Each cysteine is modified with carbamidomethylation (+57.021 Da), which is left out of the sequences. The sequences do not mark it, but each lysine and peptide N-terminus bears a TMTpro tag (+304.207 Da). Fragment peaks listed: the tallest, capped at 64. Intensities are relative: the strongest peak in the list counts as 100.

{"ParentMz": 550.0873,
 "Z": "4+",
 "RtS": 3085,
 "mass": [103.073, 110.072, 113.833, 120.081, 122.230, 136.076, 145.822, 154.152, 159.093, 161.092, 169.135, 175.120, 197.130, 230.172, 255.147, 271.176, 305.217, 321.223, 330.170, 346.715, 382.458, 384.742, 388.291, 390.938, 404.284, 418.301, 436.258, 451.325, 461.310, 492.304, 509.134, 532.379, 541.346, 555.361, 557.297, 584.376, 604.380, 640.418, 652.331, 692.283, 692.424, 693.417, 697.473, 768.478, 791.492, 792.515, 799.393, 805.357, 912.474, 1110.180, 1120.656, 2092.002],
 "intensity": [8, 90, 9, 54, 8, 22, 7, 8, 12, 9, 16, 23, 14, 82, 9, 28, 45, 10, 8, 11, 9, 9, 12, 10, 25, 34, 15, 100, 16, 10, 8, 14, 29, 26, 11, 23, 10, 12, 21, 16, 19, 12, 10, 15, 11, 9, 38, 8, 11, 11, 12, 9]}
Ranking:
1. VHVQPVITDLVHGLLPR, 0.99
Mods: only the fixed ones
Molecular formula: C95[13C]7H170N26[15N]2O25
Calculated mass: 2196.3067 Da
Precursor mass error: +6.1 ppm
Explained intensity: 36%
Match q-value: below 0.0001
Annotated peaks: 175.12: y1, 555.36: y5, 692.42: y6, 346.72: y6++, 791.49: y7, 1120.66: y10, 404.28: b1, 541.35: b2, 271.18: b2++, 640.42: b3, 768.48: b4, 384.74: b4++, 255.15: y2-NH3, 330.17: ITD internal, 110.07: imm H, 305.22: whole tag

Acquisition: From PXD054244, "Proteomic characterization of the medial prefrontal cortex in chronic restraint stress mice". Organism of origin: Mus musculus. Sample details: material: medial prefrontal cortex. Proteolysis: trypsin. Spectrometer: Orbitrap Fusion Lumos.